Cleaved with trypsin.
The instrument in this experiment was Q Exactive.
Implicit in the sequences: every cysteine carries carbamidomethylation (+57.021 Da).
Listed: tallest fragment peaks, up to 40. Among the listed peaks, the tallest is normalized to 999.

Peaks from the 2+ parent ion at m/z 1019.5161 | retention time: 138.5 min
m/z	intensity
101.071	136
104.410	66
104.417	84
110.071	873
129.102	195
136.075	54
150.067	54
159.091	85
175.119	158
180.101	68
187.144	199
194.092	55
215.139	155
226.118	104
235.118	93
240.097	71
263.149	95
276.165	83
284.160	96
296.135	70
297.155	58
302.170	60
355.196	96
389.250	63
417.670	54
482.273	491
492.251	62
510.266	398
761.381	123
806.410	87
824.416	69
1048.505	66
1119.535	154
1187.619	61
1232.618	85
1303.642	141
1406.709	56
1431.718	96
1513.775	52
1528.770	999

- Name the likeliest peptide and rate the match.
  TISAHPQALAQCQGWLTR (0.99)

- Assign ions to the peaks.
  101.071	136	Q immonium
104.410	66	unassigned
104.417	84	unassigned
110.071	873	H immonium
129.102	195	unassigned
136.075	54	unassigned
150.067	54	unassigned
159.091	85	W immonium
175.119	158	y1+
180.101	68	unassigned
187.144	199	a2+
194.092	55	unassigned
215.139	155	b2+
226.118	104	int PQ
235.118	93	int HP
240.097	71	unassigned
263.149	95	unassigned
276.165	83	y2+
284.160	96	b3-H2O+
296.135	70	int SAH
297.155	58	int PQA
302.170	60	b3+
355.196	96	b4-H2O+
389.250	63	y3+
417.670	54	unassigned
482.273	491	a5+
492.251	62	b5-H2O+
510.266	398	b5+
761.381	123	unassigned
806.410	87	b8+
824.416	69	y14-H2O++
1048.505	66	y8+
1119.535	154	y9+
1187.619	61	unassigned
1232.618	85	y10+
1303.642	141	y11+
1406.709	56	unassigned
1431.718	96	y12+
1513.775	52	unassigned
1528.770	999	y13+

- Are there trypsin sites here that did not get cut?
  None were missed.

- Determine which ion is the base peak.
  The m/z 1528.770 peak is y13+, meaning the last 13 residues (PQALAQCQGWLTR), charge 1+.